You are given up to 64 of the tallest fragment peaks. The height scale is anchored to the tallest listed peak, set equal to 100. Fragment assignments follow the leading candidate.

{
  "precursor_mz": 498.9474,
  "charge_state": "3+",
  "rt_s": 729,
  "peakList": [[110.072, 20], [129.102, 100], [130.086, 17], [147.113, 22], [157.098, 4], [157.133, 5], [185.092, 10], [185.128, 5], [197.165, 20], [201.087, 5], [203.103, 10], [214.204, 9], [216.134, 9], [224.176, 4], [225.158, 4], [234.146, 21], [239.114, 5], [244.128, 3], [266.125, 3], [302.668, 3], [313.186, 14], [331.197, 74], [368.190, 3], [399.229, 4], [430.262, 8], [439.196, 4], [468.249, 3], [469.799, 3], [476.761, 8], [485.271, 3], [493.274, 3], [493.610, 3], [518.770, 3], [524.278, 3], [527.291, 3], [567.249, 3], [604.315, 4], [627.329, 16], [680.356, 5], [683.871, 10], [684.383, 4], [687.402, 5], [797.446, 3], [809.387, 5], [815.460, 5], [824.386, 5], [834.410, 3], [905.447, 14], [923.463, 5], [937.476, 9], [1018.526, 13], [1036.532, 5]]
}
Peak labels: none
Matches: not identified

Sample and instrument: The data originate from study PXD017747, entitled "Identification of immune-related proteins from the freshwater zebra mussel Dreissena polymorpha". The sample under study is from Dreissena polymorpha. The proteins were cleaved with trypsin. Acquisition instrument: Q Exactive HF.